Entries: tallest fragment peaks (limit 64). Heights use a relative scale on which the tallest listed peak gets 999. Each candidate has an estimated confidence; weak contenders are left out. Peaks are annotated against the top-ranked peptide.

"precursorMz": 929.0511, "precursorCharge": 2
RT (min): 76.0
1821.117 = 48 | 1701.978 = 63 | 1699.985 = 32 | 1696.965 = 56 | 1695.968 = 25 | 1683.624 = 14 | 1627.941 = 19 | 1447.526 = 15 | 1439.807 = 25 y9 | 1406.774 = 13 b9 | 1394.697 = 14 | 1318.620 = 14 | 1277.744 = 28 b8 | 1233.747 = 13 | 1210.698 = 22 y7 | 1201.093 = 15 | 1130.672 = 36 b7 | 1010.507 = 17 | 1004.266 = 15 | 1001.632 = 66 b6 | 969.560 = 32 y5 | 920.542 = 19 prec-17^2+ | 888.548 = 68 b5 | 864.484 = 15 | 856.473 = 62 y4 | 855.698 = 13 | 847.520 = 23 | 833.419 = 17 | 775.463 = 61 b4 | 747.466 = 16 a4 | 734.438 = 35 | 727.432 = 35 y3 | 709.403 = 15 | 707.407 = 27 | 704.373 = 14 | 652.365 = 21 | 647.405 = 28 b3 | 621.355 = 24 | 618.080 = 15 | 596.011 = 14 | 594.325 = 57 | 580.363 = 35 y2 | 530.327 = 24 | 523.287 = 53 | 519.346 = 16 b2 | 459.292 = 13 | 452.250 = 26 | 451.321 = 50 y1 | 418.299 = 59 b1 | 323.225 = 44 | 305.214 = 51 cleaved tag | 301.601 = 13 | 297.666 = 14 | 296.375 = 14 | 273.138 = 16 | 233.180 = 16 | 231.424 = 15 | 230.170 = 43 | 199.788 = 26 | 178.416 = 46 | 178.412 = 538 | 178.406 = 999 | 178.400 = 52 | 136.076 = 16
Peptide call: [TMTpro]-LTQQLIEFEK[TMTpro] (very strong)
Modified residues: a TMTpro tag on the N-terminus and a TMTpro tag on K10; Chemical formula: C73[13C]14H143N15[15N]4O24; Calculated monoisotopic mass: 1856.0904 Da; Precursor mass error: -1.5 ppm; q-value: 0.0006; Organism: Homo sapiens; Order taken from the database: none

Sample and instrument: The origin of the sample is Homo sapiens. Conditions of this sample: strain: HCT116; material: cell lysate; extract: soluble fraction after 48-58 °C heat gradient; multiplexed treatments: water control, O-acetyl-ADP-ribose, ADP-ribose, nicotinamide, NAD, AMP (1 mM each). The protease used was trypsin. Acquisition details: instrument Orbitrap Fusion Lumos, fragmentation HCD.